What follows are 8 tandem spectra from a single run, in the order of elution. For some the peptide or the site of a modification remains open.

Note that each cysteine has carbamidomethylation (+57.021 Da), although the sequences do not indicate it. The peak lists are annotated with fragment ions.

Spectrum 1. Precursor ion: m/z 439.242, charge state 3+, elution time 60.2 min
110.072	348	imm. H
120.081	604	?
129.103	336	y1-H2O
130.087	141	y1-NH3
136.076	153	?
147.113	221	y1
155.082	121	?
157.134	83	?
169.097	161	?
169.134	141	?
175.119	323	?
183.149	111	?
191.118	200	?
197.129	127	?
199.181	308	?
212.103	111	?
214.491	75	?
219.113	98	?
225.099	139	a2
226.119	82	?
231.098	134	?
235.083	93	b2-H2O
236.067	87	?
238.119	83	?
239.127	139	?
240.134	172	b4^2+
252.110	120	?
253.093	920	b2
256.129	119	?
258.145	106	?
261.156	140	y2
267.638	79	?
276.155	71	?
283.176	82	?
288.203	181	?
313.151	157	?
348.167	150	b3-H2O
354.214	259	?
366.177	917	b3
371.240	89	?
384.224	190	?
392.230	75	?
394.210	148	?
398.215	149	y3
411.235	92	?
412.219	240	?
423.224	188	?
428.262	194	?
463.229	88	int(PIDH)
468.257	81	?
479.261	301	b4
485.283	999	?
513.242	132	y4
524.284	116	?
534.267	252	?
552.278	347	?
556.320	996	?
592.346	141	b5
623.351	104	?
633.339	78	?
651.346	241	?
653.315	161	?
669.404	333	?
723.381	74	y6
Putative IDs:
1. DHLLLPIDHNK as its M+1 isotope: 90%
Mods: none
Order not shown by the fragments: D1-H2, P6-I7

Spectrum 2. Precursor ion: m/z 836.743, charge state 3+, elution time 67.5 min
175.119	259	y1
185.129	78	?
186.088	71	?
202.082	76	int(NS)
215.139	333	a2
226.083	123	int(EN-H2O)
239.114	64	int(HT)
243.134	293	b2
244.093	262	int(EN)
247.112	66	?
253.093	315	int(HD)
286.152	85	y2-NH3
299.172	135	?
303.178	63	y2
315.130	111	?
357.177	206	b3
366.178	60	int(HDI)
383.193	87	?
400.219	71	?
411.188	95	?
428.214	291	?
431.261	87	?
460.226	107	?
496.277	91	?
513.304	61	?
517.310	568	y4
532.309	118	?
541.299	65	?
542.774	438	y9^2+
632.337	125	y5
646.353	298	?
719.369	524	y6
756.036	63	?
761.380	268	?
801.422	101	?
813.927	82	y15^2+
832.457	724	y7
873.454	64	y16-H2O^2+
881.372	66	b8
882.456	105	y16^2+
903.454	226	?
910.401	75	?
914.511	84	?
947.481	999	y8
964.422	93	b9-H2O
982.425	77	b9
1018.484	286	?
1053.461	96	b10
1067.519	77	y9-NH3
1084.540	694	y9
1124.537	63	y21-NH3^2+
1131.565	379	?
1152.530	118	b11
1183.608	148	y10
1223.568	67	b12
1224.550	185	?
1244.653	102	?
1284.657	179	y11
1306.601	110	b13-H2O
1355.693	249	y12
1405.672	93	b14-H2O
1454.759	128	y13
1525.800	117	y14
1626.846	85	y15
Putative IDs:
1. LENSNGEHTAVATVHDISDTIQR as its M+1 isotope: 99%
Mods: none
Taxon: Staphylococcus aureus
Order not shown by the fragments: L1-E2, S4-E7, T20-I21

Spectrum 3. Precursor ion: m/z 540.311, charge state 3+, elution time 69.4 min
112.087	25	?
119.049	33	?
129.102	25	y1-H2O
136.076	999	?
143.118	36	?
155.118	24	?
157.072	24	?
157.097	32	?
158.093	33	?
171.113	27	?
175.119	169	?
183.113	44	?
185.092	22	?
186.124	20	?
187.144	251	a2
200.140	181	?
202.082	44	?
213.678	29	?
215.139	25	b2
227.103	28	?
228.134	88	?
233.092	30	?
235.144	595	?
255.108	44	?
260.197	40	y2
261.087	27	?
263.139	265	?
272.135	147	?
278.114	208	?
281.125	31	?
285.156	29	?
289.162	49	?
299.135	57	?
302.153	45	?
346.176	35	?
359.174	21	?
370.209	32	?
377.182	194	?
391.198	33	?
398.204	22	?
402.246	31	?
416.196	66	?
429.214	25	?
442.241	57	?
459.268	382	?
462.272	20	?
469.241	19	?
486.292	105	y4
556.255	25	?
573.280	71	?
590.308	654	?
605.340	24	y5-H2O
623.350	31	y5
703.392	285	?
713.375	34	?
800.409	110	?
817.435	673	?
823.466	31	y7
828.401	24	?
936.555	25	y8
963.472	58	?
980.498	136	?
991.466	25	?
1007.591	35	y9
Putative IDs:
1. TIPSNVAITVHPELK: 90%
Mods: none
Order not shown by the fragments: T1-I2, P3-V6, T9-V10, P12-E13, L14-K15

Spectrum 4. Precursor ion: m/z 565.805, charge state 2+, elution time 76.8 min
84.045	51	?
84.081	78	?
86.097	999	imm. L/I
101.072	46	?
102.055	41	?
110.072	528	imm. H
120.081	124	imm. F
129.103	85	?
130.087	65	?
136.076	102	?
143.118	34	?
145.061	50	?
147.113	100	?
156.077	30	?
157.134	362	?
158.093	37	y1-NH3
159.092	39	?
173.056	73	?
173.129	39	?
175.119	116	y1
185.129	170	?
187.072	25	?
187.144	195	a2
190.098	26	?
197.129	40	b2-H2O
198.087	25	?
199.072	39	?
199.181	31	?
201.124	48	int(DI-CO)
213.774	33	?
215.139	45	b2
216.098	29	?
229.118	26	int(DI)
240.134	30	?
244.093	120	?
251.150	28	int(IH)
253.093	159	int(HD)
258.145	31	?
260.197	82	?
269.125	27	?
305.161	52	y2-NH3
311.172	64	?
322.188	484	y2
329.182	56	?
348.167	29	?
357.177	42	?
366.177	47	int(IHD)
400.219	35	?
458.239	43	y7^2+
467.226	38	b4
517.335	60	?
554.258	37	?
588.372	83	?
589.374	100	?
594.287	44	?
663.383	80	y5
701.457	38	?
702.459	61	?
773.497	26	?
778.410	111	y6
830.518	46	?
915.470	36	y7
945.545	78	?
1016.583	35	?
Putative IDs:
1. TIHDILDFR as its M+1 isotope: 98%
Mods: none
Order not shown by the fragments: T1-I2, I5-D7

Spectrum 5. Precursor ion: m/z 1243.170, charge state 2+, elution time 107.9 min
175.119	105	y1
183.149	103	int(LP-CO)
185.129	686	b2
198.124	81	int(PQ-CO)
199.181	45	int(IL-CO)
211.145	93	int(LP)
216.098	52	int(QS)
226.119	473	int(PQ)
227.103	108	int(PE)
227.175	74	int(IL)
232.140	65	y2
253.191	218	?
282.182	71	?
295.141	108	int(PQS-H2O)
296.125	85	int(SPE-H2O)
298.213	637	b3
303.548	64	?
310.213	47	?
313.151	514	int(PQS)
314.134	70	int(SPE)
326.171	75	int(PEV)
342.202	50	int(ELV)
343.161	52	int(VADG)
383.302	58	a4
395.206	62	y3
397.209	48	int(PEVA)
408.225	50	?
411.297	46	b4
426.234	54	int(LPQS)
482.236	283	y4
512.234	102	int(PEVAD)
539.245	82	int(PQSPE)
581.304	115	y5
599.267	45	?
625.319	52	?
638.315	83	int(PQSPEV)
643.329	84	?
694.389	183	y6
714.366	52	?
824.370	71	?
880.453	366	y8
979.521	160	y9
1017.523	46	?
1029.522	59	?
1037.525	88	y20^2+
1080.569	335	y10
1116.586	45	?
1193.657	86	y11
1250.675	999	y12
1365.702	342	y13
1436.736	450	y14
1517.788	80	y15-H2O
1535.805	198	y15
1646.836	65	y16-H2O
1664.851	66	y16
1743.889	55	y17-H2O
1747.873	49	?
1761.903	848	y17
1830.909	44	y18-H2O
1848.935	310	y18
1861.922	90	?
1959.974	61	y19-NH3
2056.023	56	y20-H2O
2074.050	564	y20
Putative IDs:
1. IAILPQSPEVADGLTVGELVSYGR as its M+1 isotope: 99%
Mods: none
Order not shown by the fragments: I1-A2, P5-Q6, G17-E18

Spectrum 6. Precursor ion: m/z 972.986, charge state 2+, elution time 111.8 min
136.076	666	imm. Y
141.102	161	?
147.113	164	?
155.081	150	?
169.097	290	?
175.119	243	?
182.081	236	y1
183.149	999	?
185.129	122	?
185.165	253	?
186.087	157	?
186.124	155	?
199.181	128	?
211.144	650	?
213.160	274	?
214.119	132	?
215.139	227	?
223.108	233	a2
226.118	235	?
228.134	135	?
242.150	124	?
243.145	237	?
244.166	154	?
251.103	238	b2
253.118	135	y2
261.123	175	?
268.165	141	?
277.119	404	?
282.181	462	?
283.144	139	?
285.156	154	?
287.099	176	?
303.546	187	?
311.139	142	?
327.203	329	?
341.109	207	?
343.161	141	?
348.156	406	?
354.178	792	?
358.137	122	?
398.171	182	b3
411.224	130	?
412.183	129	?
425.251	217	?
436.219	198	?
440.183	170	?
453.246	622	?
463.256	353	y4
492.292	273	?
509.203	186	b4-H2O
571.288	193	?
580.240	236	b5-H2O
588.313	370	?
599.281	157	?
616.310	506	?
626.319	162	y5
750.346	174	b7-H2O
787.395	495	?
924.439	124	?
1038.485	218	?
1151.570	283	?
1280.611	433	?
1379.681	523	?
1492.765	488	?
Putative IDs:
1. SYFEALGVPAGQVYPIAY: 70%

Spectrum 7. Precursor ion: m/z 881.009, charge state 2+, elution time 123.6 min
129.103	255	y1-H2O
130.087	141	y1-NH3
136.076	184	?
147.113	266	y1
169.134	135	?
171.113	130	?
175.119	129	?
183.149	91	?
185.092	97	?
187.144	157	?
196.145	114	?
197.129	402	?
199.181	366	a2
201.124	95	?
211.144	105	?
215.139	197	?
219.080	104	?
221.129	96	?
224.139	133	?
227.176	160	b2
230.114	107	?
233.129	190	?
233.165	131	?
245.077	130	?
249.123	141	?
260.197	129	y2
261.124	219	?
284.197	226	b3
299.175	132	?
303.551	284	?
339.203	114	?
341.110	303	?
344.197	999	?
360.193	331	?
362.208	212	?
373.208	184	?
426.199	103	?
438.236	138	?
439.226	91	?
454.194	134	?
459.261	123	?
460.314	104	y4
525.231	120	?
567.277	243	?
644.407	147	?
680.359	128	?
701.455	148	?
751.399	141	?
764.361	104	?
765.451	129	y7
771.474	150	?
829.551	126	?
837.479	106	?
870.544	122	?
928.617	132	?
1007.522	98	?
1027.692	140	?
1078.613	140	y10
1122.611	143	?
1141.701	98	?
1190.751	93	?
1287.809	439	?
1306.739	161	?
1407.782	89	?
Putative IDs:
1. LLGATGGIEAIFSALSIK: 90%
Mods: none
Order not shown by the fragments: A4-I8, E9-I11, F12-A14, L15-S16

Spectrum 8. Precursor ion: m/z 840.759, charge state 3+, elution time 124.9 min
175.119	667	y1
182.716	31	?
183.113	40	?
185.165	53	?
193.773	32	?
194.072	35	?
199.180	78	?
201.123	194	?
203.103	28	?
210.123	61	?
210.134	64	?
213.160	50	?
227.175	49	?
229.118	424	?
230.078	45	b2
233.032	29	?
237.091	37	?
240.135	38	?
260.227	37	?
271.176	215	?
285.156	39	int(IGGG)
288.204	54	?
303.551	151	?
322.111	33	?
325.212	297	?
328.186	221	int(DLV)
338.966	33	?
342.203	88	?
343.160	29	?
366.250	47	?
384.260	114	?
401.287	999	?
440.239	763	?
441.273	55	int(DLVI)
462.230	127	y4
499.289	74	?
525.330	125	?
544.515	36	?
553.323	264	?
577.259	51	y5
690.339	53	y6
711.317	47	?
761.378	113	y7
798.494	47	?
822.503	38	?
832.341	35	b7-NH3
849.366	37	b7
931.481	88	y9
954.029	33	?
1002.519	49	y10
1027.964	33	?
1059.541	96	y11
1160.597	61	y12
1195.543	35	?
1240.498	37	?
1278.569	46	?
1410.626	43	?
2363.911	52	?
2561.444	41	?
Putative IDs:
1. NDEYDLVIIGGGITGAGIALDASER as its M+1 isotope: 90%
Mods: none
Taxon: Staphylococcus aureus
Order not shown by the fragments: N1-D2, E3-V7, I8-I13, G17-I18, A22-E24

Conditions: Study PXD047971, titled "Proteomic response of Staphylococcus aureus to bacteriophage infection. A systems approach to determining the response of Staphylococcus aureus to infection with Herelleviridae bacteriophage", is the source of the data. Taxonomy: Staphylococcus aureus. Experimental condition: strain: SA191REV (sequence type 239); material: cells; medium: LB. Protein cleavage by trypsin. The spectra were recorded on Q Exactive HF.